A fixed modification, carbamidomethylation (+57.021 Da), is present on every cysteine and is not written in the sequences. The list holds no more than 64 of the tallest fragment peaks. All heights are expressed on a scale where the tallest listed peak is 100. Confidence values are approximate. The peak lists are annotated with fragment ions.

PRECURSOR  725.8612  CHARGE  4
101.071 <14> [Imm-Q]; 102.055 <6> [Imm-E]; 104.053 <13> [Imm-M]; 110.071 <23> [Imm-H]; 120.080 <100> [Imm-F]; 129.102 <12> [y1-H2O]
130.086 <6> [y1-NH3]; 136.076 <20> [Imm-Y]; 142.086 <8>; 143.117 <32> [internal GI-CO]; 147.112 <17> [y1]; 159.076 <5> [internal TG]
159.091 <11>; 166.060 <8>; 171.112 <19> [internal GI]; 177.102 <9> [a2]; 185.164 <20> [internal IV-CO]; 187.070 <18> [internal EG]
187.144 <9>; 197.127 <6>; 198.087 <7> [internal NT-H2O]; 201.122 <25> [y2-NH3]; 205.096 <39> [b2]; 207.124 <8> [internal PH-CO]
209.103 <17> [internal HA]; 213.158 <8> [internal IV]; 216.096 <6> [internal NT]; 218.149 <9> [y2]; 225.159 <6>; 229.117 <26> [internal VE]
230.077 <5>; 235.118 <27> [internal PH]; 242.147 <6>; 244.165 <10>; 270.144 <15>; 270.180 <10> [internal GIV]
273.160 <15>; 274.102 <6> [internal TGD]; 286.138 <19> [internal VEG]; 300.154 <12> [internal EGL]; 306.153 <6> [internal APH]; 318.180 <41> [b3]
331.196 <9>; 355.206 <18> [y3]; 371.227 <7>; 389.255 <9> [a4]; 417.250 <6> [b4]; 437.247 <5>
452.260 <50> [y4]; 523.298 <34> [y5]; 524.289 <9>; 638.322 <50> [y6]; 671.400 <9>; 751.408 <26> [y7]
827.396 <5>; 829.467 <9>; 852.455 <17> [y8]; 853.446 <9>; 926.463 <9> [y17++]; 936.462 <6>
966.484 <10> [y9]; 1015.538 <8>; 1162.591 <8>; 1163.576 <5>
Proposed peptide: FGIVEGLMTTIHAYTGDQNTLDAPHAK (prob. 99%)
PTMs: none
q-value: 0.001
Measured neutral mass: 2899.416 Da

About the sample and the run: enzyme=trypsin. Spectra from Q Exactive, fragmentation method HCD.